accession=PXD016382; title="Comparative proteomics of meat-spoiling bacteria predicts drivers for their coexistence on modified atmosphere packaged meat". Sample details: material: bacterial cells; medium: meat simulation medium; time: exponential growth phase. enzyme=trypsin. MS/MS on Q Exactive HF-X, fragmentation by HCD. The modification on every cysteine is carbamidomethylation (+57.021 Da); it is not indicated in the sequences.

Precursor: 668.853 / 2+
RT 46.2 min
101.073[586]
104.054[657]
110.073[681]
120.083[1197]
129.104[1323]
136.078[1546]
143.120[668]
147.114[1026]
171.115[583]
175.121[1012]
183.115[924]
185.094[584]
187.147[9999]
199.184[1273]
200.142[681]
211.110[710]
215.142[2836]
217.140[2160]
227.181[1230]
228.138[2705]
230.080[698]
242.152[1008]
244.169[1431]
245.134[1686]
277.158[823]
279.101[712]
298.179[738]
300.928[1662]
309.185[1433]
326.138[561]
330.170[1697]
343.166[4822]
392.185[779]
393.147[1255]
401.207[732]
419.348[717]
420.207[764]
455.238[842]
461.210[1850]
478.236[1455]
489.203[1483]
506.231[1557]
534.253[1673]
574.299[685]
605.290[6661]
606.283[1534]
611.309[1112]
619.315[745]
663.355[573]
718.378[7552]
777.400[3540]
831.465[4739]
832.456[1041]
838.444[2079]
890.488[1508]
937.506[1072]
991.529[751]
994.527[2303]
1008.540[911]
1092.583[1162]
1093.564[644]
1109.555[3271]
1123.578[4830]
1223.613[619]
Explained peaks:
* 175.121 = y1+ +R
* 420.207 = y3+ +NM
* 534.253 = y4+ +N
* 605.290 = y5+ +A
* 718.378 = y6+ +I
* 831.465 = y7+ +L
* 994.527 = y8+ +Y
* 1109.555 = y9+ +D
* 228.138 = b2+ +LN
* 343.166 = b3+ +D
* 506.231 = b4+ +Y
* 619.315 = b5+ +L
* 211.110 = b2-NH3+
* 326.138 = b3-NH3+
* 489.203 = b4-NH3+
* 200.142 = a2+
* 478.236 = a4+
* 392.185 = internal-DYL
* 393.147 = internal-NDY
* 104.054 = M immonium
* 136.078 = Y immonium
Top hit: LNDYLIANNMR
How sure: very likely, 90%
Chemical formula: C57H93N17O18S
Monoisotopic mass: 1335.6605 Da
Backbone bonds with an ion: 8 of 10
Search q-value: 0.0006
Source protein: Uncharacterized protein (CNY62_02905, A0A291BW23)
Position in protein: 984-994
Taxon: Brochothrix thermosphacta
Measured neutral mass: 1335.691 Da
Residues the ladder does not order: L1-N2, N9-M10